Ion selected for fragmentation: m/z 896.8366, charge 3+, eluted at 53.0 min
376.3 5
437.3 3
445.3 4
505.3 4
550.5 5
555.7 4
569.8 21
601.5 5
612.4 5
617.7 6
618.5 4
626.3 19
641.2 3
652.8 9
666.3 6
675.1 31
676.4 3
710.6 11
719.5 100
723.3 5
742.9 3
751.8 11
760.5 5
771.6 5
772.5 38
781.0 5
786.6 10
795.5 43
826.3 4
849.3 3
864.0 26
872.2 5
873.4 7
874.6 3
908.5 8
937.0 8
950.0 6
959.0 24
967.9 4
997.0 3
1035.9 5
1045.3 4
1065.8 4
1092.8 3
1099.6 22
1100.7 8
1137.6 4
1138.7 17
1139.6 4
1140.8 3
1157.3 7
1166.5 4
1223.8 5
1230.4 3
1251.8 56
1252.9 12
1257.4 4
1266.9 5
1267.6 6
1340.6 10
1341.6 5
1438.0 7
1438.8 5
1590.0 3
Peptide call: [TMT6plex]-QSRPPLTELPPGSPETPGLEK[TMT6plex] 0.99
Modified residues: a TMT 6/10/11-plex tag on the N-terminus and a TMT 6/10/11-plex tag on K21
Calculated mass: 2687.4900 Da
Precursor mass error: -0.7 ppm
Matched intensity: 72%
Bonds covered: 10 of 20
Protein match: Receptor-interacting serine/threonine-protein kinase 3 (Ripk3, Q9QZL0)
Residues: 242-262
Organism: Mus musculus
Neutral mass: 2687.488 Da
Order taken from the database: Q1-S2, R3-E8, P11-G12, P14-E15, P17-L19
Ion assignments: 376.3 (y1); 437.3 (y6^2); 445.3 (b2); 550.5 (y8^2); 569.8 (b8^2); 626.3 (b9^2); 675.1 (b10^2); 710.6 (y12-H2O^2); 719.5 (y12^2); 751.8 (b12^2); 772.5 (y5); 786.6 (b13-H2O^2); 795.5 (b5 or b13^2); 873.4 (y6); 874.6 (y6+i); 908.5 (b6 or b15^2); 959.0 (b16^2); 1092.8 (b19^2); 1099.6 (y8); 1100.7 (y8+i); 1138.7 (b8); 1139.6 (b8+i); 1251.8 (b9); 1252.9 (b9+i); 1340.6 (y11); 1341.6 (y11+i); 1438.0 (y12); 1590.0 (b13)

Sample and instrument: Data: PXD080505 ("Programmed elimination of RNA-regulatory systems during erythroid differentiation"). The study covers Homo sapiens and Mus musculus. Conditions of this sample: material: sorted blood reticulocytes; method: TMT multiplexed, SPS-MS3 with FAIMS; fraction: BPRP fraction 01. Protease: trypsin. Note that fragmentation was by CID. Fragments were measured at unit resolution, so match them within 0.5 m/z.